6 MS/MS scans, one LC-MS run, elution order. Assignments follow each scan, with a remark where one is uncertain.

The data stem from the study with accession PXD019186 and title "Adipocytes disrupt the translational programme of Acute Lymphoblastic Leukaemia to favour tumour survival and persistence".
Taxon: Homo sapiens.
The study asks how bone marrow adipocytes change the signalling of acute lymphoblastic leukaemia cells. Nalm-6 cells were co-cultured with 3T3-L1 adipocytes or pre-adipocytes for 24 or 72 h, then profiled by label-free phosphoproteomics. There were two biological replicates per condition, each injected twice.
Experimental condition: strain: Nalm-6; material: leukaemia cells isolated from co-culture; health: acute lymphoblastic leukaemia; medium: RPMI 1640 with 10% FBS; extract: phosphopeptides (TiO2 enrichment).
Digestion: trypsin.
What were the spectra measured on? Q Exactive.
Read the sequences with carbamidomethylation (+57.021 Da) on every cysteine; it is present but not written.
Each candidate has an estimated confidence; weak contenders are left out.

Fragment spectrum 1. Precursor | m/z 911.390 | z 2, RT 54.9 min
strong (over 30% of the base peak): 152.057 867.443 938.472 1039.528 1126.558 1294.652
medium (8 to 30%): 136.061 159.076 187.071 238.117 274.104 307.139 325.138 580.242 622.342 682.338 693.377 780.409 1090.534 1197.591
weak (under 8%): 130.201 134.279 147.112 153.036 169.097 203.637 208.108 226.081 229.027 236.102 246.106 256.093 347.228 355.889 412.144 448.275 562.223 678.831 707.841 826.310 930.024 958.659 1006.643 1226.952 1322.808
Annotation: 147.112 -> y1; 159.076 -> a2; 169.097 -> internal PA; 187.071 -> b2; 246.106 -> a3; 256.093 -> b3-18; 274.104 -> b3; 347.228 -> y3; 448.275 -> y4; 622.342 -> y6; 682.338 -> y15-98^2; 693.377 -> y7; 780.409 -> y8; 867.443 -> y9; 938.472 -> y10; 1039.528 -> y11; 1126.558 -> y12; 1197.591 -> y13; 1294.652 -> y14
Proposed peptides:
1. DASSS[Phospho]PASTASSASSTSLK, probability 98%
Bond coverage: 14 of 18

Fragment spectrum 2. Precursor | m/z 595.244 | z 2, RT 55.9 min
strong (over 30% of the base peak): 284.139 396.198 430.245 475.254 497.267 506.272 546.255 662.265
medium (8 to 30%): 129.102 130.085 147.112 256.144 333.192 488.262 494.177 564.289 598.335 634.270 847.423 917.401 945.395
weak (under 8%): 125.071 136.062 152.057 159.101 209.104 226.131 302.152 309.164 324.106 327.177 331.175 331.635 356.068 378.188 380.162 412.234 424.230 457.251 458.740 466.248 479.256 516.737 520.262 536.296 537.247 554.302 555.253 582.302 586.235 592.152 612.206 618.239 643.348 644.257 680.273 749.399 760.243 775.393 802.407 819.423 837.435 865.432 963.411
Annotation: 129.102 -> y1-18; 130.085 -> y1-17; 147.112 -> y1; 226.131 -> b2-98; 256.144 -> internal PW-28; 284.139 -> internal PW; 324.106 -> b2; 327.177 -> b3-98; 331.635 -> b6-98^2; 333.192 -> y2; 380.162 -> b7-98^2; 412.234 -> y3-18; 430.245 -> y3; 494.177 -> b4-98; 546.255 -> parent-98^2; 586.235 -> parent-18^2; 592.152 -> b4; 598.335 -> y5; 662.265 -> b6-98; 760.243 -> b6; 945.395 -> b8-98
Proposed peptides:
1. S[Phospho]RTS[Phospho]PAPWK, probability 95%
Bond coverage: 5 of 8

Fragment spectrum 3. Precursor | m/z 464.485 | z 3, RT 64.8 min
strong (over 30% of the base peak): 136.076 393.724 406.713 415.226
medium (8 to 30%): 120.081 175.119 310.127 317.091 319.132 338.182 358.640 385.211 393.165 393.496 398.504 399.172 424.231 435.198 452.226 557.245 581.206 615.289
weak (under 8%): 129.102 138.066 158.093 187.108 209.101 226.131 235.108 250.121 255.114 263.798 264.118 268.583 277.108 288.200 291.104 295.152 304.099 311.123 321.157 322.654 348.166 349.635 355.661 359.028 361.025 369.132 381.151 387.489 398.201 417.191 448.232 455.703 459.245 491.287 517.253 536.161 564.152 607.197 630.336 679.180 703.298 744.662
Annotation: 136.076 -> imm. Y; 158.093 -> y1-17; 175.119 -> y1; 291.104 -> y3^2; 321.157 -> y2-17; 338.182 -> y2; 581.206 -> y3
Proposed peptides:
1. [Acetyl]-MSYYGS[Phospho]Y[Phospho]YR, probability 30%
2. [Acetyl]-MSYY[Phospho]GSY[Phospho]YR, probability 20%
3. [Acetyl]-MSYY[Phospho]GS[Phospho]YYR, probability 10%
4. [Acetyl]-MS[Phospho]YYGSY[Phospho]YR, probability 10%

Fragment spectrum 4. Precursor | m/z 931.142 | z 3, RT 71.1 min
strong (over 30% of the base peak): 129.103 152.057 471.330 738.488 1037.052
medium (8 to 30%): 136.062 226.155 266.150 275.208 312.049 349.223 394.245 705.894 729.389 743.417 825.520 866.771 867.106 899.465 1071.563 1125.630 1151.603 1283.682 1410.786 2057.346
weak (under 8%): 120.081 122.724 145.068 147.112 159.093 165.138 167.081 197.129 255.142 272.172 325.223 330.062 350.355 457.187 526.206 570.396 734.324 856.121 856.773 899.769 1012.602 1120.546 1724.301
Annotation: 129.103 -> y1-18; 147.112 -> y1; 159.093 -> imm. W; 197.129 -> internal PV; 226.155 -> b2; 266.150 -> internal PPA; 275.208 -> y2; 325.223 -> internal PVK; 394.245 -> b4; 471.330 -> y4; 570.396 -> y5; 705.894 -> y13^2; 738.488 -> y7; 825.520 -> y8; 1125.630 -> y10; 1283.682 -> b13-98; 1410.786 -> y13
Proposed peptides:
1. KPPAPPS[Phospho]PVQSQSPSTNWSPAVPVKK, probability 45%
2. KPPAPPSPVQSQS[Phospho]PSTNWSPAVPVKK, probability 35%
3. KPPAPPSPVQS[Phospho]QSPSTNWSPAVPVKK, probability 10%

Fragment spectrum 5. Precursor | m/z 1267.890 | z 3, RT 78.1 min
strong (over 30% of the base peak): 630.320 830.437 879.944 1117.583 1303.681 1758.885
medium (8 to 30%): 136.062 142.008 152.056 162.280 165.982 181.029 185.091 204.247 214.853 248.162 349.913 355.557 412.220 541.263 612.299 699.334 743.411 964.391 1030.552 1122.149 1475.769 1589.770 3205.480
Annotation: 185.091 -> b2; 248.162 -> y2; 412.220 -> b4; 541.263 -> b5; 612.299 -> b6; 630.320 -> y6; 699.334 -> b7; 743.411 -> y7; 830.437 -> y8; 879.944 -> y18^2; 1030.552 -> y10; 1117.583 -> y11; 1303.681 -> y13; 1475.769 -> y15; 1758.885 -> y18
Proposed peptides:
1. SPVQEASSATDTDTNS[Phospho]QEDPADTASVSSLSLSTGHTK, probability 25%
2. SPVQEASS[Phospho]ATDTDTNSQEDPADTASVSSLSLSTGHTK, probability 15%
3. SPVQEASSATDT[Phospho]DTNSQEDPADTASVSSLSLSTGHTK, probability 15%
4. SPVQEASSATDTDT[Phospho]NSQEDPADTASVSSLSLSTGHTK, probability 15%

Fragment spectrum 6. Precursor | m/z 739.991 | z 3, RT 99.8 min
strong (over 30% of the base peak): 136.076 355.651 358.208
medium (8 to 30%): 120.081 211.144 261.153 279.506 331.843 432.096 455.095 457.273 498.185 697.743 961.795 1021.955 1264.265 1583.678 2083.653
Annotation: 120.081 -> imm. F; 136.076 -> imm. Y; 211.144 -> internal LP; 261.153 -> y2; 358.208 -> y3; 457.273 -> y4; 498.185 -> b4-17
Proposed peptides:
1. QQEELPIYS[Phospho]SDFEDVPNK, probability 25%
2. QQEELPIYSS[Phospho]DFEDVPNK, probability 20%
3. QQEELPIY[Phospho]SSDFEDVPNK, probability 15%